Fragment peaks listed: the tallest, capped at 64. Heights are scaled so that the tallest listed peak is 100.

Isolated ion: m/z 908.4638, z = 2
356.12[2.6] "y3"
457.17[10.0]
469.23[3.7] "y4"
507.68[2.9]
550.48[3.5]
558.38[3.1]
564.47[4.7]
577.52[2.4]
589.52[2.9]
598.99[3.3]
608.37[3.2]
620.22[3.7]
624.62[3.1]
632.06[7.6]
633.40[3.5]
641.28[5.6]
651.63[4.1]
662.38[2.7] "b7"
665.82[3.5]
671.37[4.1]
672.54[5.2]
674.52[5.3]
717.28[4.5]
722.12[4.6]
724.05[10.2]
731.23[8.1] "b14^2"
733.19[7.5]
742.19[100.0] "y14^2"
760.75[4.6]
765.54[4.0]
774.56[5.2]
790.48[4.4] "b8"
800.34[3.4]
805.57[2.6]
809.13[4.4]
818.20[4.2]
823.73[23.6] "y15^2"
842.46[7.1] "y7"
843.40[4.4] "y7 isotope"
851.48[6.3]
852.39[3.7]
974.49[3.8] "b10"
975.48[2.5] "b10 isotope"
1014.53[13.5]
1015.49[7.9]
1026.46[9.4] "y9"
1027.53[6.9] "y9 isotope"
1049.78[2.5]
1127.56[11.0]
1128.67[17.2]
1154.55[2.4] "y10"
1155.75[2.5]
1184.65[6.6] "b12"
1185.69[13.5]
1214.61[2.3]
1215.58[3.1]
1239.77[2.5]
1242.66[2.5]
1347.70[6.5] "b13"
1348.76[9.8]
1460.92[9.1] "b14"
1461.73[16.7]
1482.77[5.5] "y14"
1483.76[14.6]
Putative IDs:
#1 GLYPGSSKPSPIYISSY (prob. 0.99)
Modifications: none; Formula: C85H126N18O26; Monoisotopic mass: 1814.9091 Da; Precursor error: +2.2 ppm; Matched intensity: 44%; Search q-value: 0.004; Cleavage: one end was not made by the enzyme

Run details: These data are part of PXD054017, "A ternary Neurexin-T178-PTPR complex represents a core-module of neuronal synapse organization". Species in the dataset: Mus musculus and Rattus norvegicus. Sample details: material: brain membrane fraction; treatment: affinity purification with anti-NRX1A; method: Orbitrap Elite, CID top10. Digestion enzyme: trypsin. Fragmentation method: CID. Fragment masses are of low resolution, good to about 0.5 m/z.